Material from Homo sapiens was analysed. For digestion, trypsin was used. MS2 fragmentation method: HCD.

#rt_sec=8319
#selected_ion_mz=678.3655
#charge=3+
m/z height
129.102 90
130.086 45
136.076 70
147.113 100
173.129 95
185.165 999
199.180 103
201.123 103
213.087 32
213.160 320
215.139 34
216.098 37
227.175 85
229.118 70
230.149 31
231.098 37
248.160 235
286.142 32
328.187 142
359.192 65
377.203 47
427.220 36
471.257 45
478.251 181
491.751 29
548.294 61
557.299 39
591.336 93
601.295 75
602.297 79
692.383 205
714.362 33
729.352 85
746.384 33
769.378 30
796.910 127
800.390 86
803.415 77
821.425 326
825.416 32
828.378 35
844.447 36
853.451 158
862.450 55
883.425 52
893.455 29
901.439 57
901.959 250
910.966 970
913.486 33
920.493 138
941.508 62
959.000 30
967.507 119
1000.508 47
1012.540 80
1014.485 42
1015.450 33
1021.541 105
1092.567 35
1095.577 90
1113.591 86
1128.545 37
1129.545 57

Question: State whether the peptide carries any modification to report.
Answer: No, none to report.

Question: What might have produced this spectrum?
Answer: VIDLTRNEATVETLTETK (confidence 0.99)

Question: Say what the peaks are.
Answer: y1-H2O = 129.102, y1-NH3 = 130.086, y1 = 147.113, int. TV-CO = 173.129, a2 = 185.165, int. TV = 201.123, int. ET-H2O = 213.087, b2 = 213.160, int. LT = 215.139, int. ID = 229.118, y2-H2O = 230.149, int. ET = 231.098, y2 = 248.160, b3 = 328.187, y3-H2O = 359.192, y3 = 377.203, b8^2 = 471.257, y4 = 478.251, b10-H2O^2 = 548.294, b10^2 = 557.299, y5 = 591.336, y6 = 692.383, y13^2 = 746.384, y14^2 = 796.910, y7-H2O = 803.415, y7 = 821.425, y15-H2O^2 = 844.447, y15^2 = 853.451, y16-H2O^2 = 901.959, y16^2 = 910.966, y8 = 920.493, b8 = 941.508, y17-NH3^2 = 959.000, y17^2 = 967.507, b9 = 1012.540, y9 = 1021.541, b10-H2O = 1095.577, b10 = 1113.591

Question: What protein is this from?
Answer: ATP-dependent RNA helicase DDX24 (DDX24, Q9GZR7), residues 550 to 567.